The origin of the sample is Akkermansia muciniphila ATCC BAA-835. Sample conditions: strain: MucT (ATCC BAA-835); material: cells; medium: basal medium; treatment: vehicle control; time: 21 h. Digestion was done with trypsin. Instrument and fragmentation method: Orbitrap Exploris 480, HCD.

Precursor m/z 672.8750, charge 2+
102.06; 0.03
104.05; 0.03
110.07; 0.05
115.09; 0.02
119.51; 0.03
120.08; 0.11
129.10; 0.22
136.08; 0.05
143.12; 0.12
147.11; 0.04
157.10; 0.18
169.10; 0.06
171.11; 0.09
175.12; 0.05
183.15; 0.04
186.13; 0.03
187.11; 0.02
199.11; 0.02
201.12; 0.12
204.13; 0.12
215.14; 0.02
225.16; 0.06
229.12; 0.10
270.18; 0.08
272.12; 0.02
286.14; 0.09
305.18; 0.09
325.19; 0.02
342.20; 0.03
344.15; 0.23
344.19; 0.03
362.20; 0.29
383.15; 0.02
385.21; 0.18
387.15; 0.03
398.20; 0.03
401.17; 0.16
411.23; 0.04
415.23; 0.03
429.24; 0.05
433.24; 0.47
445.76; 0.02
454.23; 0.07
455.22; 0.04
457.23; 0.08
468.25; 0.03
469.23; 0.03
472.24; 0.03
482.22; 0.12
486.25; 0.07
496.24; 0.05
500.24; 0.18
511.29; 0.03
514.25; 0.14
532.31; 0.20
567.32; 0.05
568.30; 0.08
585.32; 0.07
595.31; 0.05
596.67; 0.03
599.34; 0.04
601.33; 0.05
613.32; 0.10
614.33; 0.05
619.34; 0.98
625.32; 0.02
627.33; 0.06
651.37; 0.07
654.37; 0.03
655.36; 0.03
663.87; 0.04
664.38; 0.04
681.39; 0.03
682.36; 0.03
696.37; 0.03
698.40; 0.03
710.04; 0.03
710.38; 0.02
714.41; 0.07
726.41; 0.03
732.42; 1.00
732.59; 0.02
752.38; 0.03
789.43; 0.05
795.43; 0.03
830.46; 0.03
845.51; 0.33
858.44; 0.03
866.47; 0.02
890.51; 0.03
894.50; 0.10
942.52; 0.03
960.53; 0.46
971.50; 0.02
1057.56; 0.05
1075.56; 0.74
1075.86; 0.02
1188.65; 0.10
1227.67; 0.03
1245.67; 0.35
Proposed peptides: {"VGLDDLLSVAGTGK": 0.99}
Modifications: none | Monoisotopic mass: 1343.7296 Da | Error: +4.3 ppm | Intensity explained: 79% | Bond coverage: 13 of 13 | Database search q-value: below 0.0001 | From protein: Tubulin/FtsZ GTPase (Amuc_0152, B2ULV2)
Peak annotations: 147.11 = y1, 204.13 = y2, 305.18 = y3, 362.20 = y4, 433.24 = y5, 532.31 = y6, 619.34 = y7, 732.42 = y8, 845.51 = y9, 960.53 = y10, 1075.56 = y11, 1188.65 = y12, 1245.67 = y13, 157.10 = b2, 270.18 = b3, 385.21 = b4, 500.24 = b5, 613.32 = b6, 726.41 = b7, 186.13 = y2-H2O, 187.11 = y2-NH3, 344.19 = y4-H2O, 415.23 = y5-H2O, 601.33 = y7-H2O, 714.41 = y8-H2O, 942.52 = y10-H2O, 1057.56 = y11-H2O, 1227.67 = y13-H2O, 614.33 = y13-H2O²⁺, 482.22 = b5-H2O, 595.31 = b6-H2O, 795.43 = b8-H2O, 129.10 = a2, 472.24 = a5, 585.32 = a6, 663.87 = p-H2O²⁺, 143.12 = internal-GL-CO, 171.11 = internal-GL, 201.12 = internal-LS, 229.12 = internal-LD, 286.14 = internal-GLD, 342.20 = internal-DLL, 344.15 = internal-LDD, 401.17 = internal-GLDD, 429.24 = internal-DLLS, 457.23 = internal-LDDL, 664.38 = p-H2O²⁺ iso1